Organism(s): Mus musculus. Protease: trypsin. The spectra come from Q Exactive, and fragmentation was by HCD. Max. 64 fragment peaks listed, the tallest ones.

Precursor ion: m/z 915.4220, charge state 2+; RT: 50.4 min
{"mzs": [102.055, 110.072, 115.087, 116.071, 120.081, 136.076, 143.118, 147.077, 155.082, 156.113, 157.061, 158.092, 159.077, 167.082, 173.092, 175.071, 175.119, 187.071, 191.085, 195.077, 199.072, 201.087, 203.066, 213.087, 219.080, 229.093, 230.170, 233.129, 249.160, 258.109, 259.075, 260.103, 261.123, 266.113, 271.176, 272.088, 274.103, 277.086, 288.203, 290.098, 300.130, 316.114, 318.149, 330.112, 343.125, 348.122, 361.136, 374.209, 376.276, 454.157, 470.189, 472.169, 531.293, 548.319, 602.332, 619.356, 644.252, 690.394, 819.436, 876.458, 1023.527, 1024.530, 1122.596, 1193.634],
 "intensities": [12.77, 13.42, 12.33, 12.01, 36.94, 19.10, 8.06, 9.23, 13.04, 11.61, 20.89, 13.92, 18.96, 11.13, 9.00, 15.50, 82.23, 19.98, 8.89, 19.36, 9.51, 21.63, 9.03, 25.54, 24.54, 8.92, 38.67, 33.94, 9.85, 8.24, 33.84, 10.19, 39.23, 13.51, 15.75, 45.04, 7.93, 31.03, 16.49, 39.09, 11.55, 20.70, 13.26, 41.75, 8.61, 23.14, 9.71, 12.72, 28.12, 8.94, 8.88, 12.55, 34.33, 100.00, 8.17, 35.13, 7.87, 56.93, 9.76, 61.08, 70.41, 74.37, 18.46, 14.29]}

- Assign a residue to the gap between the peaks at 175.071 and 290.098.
  For a gap of 115.027, the match is aspartate (D), with residue mass 115.027.

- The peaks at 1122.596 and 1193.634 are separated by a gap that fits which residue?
  The interval measures 71.038 and matches alanine (A), residue mass 71.037.

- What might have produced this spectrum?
  SSDAEM[Oxidation]AVFGEAAPYLR (99%)

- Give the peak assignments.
  102.055 -> imm E, 120.081 -> imm F, 136.076 -> imm Y, 147.077 -> a2, 157.061 -> b2-18, 158.092 -> y1-17, 159.077 -> int(DA-28), 173.092 -> int(AE-28), 175.071 -> b2, 175.119 -> y1, 187.071 -> int(DA), 191.085 -> int(M[Oxidation]A-28), 201.087 -> int(AE), 203.066 -> int(SD), 219.080 -> int(M[Oxidation]A), 233.129 -> int(PY-28), 258.109 -> int(GEA), 259.075 -> int(EM[Oxidation]-18), 261.123 -> int(PY), 271.176 -> y2-17, 272.088 -> b3-18, 274.103 -> int(SDA), 277.086 -> int(EM[Oxidation]), 288.203 -> y2, 290.098 -> b3, 316.114 -> int(DAE), 318.149 -> int(M[Oxidation]AV), 330.112 -> int(AEM[Oxidation]-18), 343.125 -> b4-18, 348.122 -> int(AEM[Oxidation]), 361.136 -> b4, 374.209 -> int(PYL), 472.169 -> b5-18, 531.293 -> y4-17, 548.319 -> y4, 602.332 -> y5-17, 619.356 -> y5, 644.252 -> b7-64, 690.394 -> y6, 819.436 -> y7, 876.458 -> y8, 1023.527 -> y9, 1024.530 -> y9 13C, 1122.596 -> y10, 1193.634 -> y11

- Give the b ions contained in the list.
  b2, b3 and b4.

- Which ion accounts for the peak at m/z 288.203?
  The peak at m/z 288.203 belongs to y2, i.e. the last 2 residues (LR), charge 1+.

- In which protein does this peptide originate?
  Myosin-2 (Myh2, G3UW82), residues 2 to 18; the same sequence is also encoded elsewhere (other genes: 2).

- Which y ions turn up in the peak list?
  y1, y2, y4, y5, y6, y7, y8, y9, y10 and y11.